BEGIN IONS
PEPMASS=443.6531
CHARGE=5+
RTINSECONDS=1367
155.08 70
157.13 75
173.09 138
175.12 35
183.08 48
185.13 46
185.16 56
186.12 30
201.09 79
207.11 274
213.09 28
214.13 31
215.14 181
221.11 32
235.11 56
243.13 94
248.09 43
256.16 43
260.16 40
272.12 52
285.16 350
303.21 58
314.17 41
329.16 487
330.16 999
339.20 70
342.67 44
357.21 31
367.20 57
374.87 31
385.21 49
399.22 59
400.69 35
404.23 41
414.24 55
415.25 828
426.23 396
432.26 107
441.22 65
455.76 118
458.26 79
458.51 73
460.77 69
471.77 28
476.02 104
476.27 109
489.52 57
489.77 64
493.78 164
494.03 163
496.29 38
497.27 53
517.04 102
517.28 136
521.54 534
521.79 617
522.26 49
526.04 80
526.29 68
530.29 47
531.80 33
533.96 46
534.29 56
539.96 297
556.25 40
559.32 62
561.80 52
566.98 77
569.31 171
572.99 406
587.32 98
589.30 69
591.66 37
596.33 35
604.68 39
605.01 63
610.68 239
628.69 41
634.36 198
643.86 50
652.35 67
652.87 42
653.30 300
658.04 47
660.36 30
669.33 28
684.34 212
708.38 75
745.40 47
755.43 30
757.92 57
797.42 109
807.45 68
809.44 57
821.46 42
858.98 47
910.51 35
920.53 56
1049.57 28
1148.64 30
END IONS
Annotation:
* 572.99 = y14 3+
* 285.16 = y4 2+
* 539.96 = y13 3+
* 610.68 = y15 3+
* 684.34 = y5
* 634.36 = y16 3+
* 215.14 = a2
* 569.31 = y4
* 455.76 = y7 2+
* 797.42 = y6
* 432.26 = y3
* 243.13 = b2
* 399.22 = y6 2+
* 303.21 = y2
* 367.20 = b4-H2O
* 809.44 = y13 2+
* 414.24 = y3-H2O
* 497.27 = y12 3+
* 272.12 = internal-EAA
* 561.80 = y9 2+
* 643.86 = b12-H2O 2+
* 385.21 = b4
* 858.98 = y14 2+
* 745.40 = y12 2+
* 658.04 = y17 3+
* 342.67 = y5 2+
* 256.16 = internal-AAL
* 652.87 = b12 2+
* 314.17 = b3
* 910.51 = y7
* 357.21 = a4
* 374.87 = y9 3+
Best candidate: LEAALVKRPNPDILDHERK - 0.99
Modifications: none; Mass error: +0.5 ppm; Protein match: Serine/arginine repetitive matrix protein 2 (SRRM2, Q9UQ35); Organism: Homo sapiens; Measured neutral mass: 2213.229 Da; Residues the ladder does not order: L1-E2, R8-N10, P11-D12, R18-K19

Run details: The sample comes from Homo sapiens. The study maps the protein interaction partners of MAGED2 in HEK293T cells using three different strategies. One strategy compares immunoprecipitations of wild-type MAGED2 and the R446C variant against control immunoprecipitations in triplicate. enzyme=trypsin. The method of fragmentation was HCD.